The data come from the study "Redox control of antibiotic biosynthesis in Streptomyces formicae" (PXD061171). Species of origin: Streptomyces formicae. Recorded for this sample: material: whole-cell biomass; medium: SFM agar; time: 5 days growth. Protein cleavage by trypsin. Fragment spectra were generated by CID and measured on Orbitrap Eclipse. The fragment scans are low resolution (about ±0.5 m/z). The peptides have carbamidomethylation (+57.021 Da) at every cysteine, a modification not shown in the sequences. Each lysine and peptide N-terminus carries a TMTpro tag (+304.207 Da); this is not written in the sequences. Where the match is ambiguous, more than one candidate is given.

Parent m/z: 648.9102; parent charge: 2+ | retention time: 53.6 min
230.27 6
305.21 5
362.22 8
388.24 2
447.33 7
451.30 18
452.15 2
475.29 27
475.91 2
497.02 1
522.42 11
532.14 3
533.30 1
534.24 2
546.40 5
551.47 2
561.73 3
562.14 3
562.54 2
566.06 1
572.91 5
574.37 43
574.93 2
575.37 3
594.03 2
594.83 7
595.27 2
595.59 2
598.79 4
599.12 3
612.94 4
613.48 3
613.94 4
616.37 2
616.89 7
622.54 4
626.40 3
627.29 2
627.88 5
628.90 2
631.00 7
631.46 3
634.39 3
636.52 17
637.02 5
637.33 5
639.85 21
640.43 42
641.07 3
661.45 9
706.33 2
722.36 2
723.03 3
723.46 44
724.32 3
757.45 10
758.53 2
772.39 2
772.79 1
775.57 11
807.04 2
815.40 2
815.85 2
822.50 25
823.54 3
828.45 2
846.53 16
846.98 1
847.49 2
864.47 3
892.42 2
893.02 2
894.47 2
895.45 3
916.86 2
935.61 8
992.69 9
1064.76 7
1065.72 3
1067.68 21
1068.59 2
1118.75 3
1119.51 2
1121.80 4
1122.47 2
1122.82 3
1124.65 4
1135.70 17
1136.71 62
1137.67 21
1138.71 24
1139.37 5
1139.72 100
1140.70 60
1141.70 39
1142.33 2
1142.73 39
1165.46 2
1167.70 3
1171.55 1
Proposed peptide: GLVSNAK
Match confidence: confident, 99%
Also possible: none
Intensity explained: 31%
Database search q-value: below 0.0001
Organism: Streptomyces formicae
Measured neutral mass: 1295.806 Da
Peak assignments: 362.22 = b1; 447.33 = a2; 451.30 = y1; 452.15 = y1 isotope; 475.29 = b2; 522.42 = y2; 546.40 = a3; 574.37 = b3; 636.52 = y3; 639.85 = precursor-H2O²⁺; 661.45 = b4; 723.46 = y4; 724.32 = y4 isotope; 757.45 = b5-H2O; 775.57 = b5; 822.50 = y5; 823.54 = y5 isotope; 846.53 = b6; 935.61 = y6